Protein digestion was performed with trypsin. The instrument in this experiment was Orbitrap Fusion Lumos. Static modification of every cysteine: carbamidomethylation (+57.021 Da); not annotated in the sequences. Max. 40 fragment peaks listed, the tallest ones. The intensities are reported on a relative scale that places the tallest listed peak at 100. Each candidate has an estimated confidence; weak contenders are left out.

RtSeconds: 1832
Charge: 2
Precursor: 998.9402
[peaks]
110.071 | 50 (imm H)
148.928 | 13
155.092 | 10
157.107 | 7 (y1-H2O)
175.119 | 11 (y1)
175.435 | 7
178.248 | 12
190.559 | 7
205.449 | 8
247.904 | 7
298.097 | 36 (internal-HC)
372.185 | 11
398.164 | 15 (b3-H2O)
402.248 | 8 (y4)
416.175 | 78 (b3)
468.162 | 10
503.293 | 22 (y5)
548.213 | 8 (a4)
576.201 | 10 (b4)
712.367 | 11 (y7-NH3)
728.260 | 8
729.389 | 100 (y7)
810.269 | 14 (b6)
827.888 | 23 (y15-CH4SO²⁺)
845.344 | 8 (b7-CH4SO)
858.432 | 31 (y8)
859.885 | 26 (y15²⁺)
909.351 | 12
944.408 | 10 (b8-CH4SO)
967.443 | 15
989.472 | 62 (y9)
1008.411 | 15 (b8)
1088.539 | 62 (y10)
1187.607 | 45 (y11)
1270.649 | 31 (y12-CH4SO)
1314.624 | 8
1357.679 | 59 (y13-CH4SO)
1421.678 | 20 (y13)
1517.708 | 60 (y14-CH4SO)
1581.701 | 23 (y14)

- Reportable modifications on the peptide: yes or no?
  Yes. Reportable: oxidation on M6.

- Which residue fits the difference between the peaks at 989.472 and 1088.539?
  The separation is 99.067, consistent with valine (V) at residue mass 99.068.

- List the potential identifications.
  FMHCSM(+15.99)VVMEPETGAVR - secure

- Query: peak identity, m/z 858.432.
  Peak m/z 858.432 -> y8: the last 8 residues (EPETGAVR), charge 1+.